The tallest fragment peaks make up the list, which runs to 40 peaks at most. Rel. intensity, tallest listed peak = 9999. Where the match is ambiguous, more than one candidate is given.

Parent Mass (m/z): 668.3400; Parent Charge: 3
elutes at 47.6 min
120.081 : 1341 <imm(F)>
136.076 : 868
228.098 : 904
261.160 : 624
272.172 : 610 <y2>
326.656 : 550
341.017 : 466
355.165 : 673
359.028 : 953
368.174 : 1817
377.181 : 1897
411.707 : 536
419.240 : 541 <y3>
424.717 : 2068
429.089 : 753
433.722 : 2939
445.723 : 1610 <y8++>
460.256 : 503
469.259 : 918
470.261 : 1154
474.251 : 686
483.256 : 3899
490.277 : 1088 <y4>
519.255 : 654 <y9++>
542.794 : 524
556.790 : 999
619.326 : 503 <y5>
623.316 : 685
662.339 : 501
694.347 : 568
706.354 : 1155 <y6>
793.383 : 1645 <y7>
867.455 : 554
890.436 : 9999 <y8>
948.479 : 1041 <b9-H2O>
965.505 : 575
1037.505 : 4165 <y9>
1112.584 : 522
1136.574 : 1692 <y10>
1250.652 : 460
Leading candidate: (ac)-GDTLSHTLVFPSSEAFPR (0.90)
Monoisotopic mass: 2001.9796 Da | Precursor mass error: +9.3 ppm | Source protein: tRNA wybutosine-synthesizing protein 4 (LCMT2, O60294) | Location: 314-331 | Organism: Homo sapiens | Observed mass: 2001.998 Da | Residues whose order the peaks leave open: G1-L8, P17-R18

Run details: The biological source of the sample is Homo sapiens. Proteins were subjected to digestion with trypsin. Fragmentation = HCD.